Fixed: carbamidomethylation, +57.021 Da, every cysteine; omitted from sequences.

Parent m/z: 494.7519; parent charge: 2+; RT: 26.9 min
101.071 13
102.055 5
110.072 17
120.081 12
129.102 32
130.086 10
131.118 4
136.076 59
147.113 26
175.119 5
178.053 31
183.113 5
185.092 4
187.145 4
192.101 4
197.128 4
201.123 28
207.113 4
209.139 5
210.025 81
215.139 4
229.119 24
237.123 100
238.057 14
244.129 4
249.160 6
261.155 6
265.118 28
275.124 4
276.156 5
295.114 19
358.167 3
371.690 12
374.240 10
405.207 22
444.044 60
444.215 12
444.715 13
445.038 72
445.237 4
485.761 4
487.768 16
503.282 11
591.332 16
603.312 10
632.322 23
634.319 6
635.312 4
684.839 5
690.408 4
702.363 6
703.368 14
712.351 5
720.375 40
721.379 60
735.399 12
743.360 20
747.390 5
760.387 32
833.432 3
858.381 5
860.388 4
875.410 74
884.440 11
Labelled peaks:
y7	875.410
y6	760.387
y1-H2O	129.102
a2	201.123
y1	147.113
b2	229.119
y5	632.322
y6-NH3	743.360
Q immonium	101.071
y6-H2O(2+)	371.690
y4	503.282
y3	374.240
y1-NH3	130.086
y2	261.155
y7-NH3	858.381
E immonium	102.055
y2-NH3	244.129
Call: IDQEELNK
Confidence: 99%
Close rivals: none close
Formula: C41H69N11O17
Theoretical neutral mass: 987.4873 Da
Bond coverage: 7 of 7
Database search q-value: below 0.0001

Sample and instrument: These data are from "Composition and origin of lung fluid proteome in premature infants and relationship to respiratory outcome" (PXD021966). Sample source (organism): Homo sapiens. Sample details: material: tracheal aspirate; clinical group: intubated premature infant with lung injury. Proteolytic enzyme: trypsin. How were the spectra acquired? On Q Exactive, using HCD.